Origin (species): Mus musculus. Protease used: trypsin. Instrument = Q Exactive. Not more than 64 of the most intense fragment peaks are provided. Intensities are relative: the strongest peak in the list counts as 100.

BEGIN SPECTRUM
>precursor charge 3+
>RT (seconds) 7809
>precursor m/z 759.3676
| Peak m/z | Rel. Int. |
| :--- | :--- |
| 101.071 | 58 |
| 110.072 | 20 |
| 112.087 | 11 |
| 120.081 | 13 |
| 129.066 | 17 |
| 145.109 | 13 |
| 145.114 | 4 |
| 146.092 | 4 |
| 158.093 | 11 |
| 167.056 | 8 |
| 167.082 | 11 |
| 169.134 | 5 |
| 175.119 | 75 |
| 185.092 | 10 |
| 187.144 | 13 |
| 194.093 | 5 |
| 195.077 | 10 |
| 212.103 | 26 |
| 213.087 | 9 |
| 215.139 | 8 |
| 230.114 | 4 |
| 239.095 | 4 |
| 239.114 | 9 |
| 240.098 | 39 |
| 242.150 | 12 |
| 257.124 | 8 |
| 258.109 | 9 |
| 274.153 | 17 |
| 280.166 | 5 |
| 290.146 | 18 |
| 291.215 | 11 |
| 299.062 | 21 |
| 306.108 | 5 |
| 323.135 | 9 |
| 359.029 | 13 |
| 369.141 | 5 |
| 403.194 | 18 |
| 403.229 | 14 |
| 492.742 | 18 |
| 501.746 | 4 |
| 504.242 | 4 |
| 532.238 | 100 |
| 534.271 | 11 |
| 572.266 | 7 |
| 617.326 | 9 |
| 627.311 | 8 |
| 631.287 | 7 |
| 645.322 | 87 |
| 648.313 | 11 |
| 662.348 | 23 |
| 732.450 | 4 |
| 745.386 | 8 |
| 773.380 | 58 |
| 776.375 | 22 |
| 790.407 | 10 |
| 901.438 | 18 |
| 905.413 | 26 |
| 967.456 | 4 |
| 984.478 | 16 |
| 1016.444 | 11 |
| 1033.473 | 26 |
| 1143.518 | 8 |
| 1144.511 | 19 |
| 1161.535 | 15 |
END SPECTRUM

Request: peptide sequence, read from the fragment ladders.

The uncharged mass of the precursor at m/z 759.3676 (3+) is 2275.081 Da.

We read the y series from the C-terminus, starting from water plus a proton (19.018):
y1 175.119: +156.101 = R
y2 290.146: +115.027 = D
y3 403.229: +113.083 = L/I
y4 534.271: +131.042 = M
y5 648.313: +114.042 = N
y6 776.375: +128.062 = Q
y7 905.413: +129.038 = E
y8 1033.473: +128.060 = Q
y9 1161.535: +128.062 = Q
The last y ion falls 1114.55 short of MH+, which corresponds to a stretch that the mass alone does not identify

The b ions, taken from the N-terminus, build up from a proton (1.007):
b1 274.153: +273.146 = E with the terminal +144.10
b2 403.194: +129.041 = E
b3 532.238: +129.044 = E
b4 645.322: +113.084 = L/I
b5 773.380: +128.058 = Q
b6 901.438: +128.058 = Q

Between the cleavages of b 901.438 and y 1161.535, by the precursor mass: 214.12 = perhaps L/I + T (order unknown)

Combined: [iTRAQ4plex]-EEELQQ<gap 214.12>QQEQNMLDR. These steps give only the mass of each gap. Any L could be I.

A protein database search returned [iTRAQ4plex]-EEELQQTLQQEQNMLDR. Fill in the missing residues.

Gap 214.12 -> TL (214.132)
Calculated mass 2275.087 Da; observed 2275.081 Da.

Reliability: 0.99
Labelled peaks: immonium Q = 101.071 | immonium R-NH3 = 112.087 | intact tag = 145.109 | y1-NH3 = 158.093 | y1 = 175.119 | TL-CO internal = 187.144 | QT-H2O internal = 212.103 | TL internal = 215.139 | QT internal = 230.114 | QE-H2O internal = 240.098 | LQ internal = 242.150 | QQ internal = 257.124 | QE internal = 258.109 | b1 = 274.153 | y2 = 290.146 | b2 = 403.194 | y3 = 403.229 | a3 = 504.242 | b3 = 532.238 | y4 = 534.271 | y9-H2O 2+ = 572.266 | a4 = 617.326 | b4-H2O = 627.311 | y5-NH3 = 631.287 | b4 = 645.322 | y5 = 648.313 | a5 = 745.386 | b5 = 773.380 | y6 = 776.375 | b6 = 901.438 | y7 = 905.413 | b7-H2O = 984.478 | y8-NH3 = 1016.444 | y8 = 1033.473 | y9-H2O = 1143.518 | y9-NH3 = 1144.511 | y9 = 1161.535